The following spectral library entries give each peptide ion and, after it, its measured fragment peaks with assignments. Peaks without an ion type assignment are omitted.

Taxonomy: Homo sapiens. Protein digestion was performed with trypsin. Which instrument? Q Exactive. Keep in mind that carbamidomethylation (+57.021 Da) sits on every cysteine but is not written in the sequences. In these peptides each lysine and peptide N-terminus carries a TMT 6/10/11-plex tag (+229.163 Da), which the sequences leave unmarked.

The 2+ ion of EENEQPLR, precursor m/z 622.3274
112.087(16%) = R-NH3 immonium
158.092(35%) = y1-NH3
175.119(100%) = y1
230.170(81%) = whole tag
271.176(11%) = y2-NH3
288.203(9%) = y2
331.218(13%) = a1
359.212(16%) = b1
368.228(28%) = y3-NH3
385.256(14%) = y3
488.254(25%) = b2
495.304(12%) = y4-H2O
496.288(7%) = y4-NH3
513.315(18%) = y4
574.305(8%) = a3
602.298(36%) = b3
703.345(24%) = a4
731.340(48%) = b4
739.372(7%) = y6-NH3
756.404(13%) = y6
831.404(10%) = a5
859.398(44%) = b5
885.440(17%) = y7
Chance of being right: 99%

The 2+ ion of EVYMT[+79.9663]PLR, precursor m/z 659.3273
112.087(11%) = R-NH3 immonium
136.075(22%) = Y immonium
157.108(6%) = y1-H2O
158.092(15%) = y1-NH3
175.118(100%) = y1
183.149(21%) = int. PL-CO
211.143(10%) = int. PL
230.169(77%) = whole tag
271.176(10%) = y2-NH3
331.217(33%) = a1
359.211(66%) = b1
368.228(24%) = y3-NH3
385.254(75%) = y3
430.285(19%) = a2
458.280(68%) = b2
468.291(10%) = y4-H3PO4
593.348(14%) = a3
599.333(6%) = y5-H3PO4
610.337(94%) = precursor-H3PO4^2
621.342(76%) = b3
724.388(6%) = a4
752.383(29%) = b4
762.395(8%) = y6-H3PO4
835.418(51%) = b5-H3PO4
861.462(22%) = y7-H3PO4
932.473(6%) = b6-H3PO4
Chance of being right: 99%

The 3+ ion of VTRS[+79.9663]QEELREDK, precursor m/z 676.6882
112.087(6%) = R-NH3 immonium
230.169(99%) = whole tag
301.243(10%) = a1
328.207(5%) = b4-H3PO4^2
329.237(13%) = b1
376.274(47%) = y1
430.285(6%) = b2
445.267(43%) = y5^2
491.301(10%) = y2
500.787(6%) = y6-H2O^2
509.789(9%) = y6^2
569.359(5%) = b3-NH3
586.384(6%) = b3
602.332(6%) = y3-H2O
620.343(19%) = y3
644.028(100%) = precursor-H3PO4^3
655.407(6%) = b4-H3PO4
672.849(15%) = y9-H3PO4^2
759.415(6%) = y4-NH3
777.904(21%) = b11-H3PO4^2
778.399(23%) = b11-H3PO4^2 isotope
1041.547(10%) = b7-H3PO4
Chance of being right: 99%

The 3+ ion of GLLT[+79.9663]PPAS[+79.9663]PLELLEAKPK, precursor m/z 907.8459
183.148(6%) = int. PL-CO
211.143(4%) = int. PL
230.169(47%) = whole tag
266.149(3%) = int. PPA
287.190(13%) = b1
340.186(4%) = int. PLE
372.279(17%) = a2
376.275(11%) = y1
400.274(21%) = b2
451.311(4%) = y4^2
451.815(5%) = y4^2 isotope
473.326(49%) = y2
485.365(5%) = a3
513.358(20%) = b3
558.343(5%) = int. EAK
572.379(8%) = y6^2
596.395(100%) = b4-H3PO4
693.446(11%) = y8^2
798.508(7%) = y10^2
830.585(5%) = y3
833.017(6%) = y11-H3PO4^2
901.619(7%) = y4
965.586(7%) = y14-H3PO4^2
966.091(15%) = y14-H3PO4^2 isotope
1012.648(4%) = y5-H2O
1013.646(4%) = y5-NH3
1028.532(4%) = b8-H3PO4
1030.663(6%) = y5
1143.745(7%) = y6
1256.826(4%) = y7
1257.829(5%) = y7 isotope
1385.875(4%) = y8
1596.018(5%) = y10
Chance of being right: 99%

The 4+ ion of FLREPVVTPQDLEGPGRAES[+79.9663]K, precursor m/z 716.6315
120.080(10%) = F immonium
169.133(21%) = int. PV-CO
197.128(13%) = int. PV
226.118(15%) = int. PQ
230.170(100%) = whole tag
323.715(21%) = b3^2
341.145(35%) = int. PQD
376.275(48%) = y1
377.239(12%) = b1
379.723(12%) = b4-NH3^2
388.237(15%) = b4^2
436.762(9%) = b5^2
445.297(11%) = y2-H3PO4
486.296(19%) = b6^2
490.323(12%) = b2
506.789(55%) = y8-H3PO4^2
535.830(18%) = b7^2
574.341(9%) = y3-H3PO4
577.350(18%) = b8-H2O^2
586.352(21%) = b8^2
627.852(37%) = y10-H3PO4^2
629.396(13%) = b3-NH3
645.377(24%) = y4-H3PO4
685.370(13%) = y11-H3PO4^2
692.138(47%) = precursor-H3PO4^4
692.388(79%) = precursor-H3PO4^4 isotope
692.639(47%) = precursor-H3PO4^4 2nd isotope
756.423(54%) = b11^2
758.440(46%) = b4-NH3
797.920(40%) = y13-H3PO4^2
877.484(17%) = b13^2
954.555(17%) = b6-NH3
971.583(16%) = b6
1042.661(13%) = a7
1070.655(10%) = b7
1143.708(12%) = a8
1171.699(13%) = b8
Chance of being right: 99%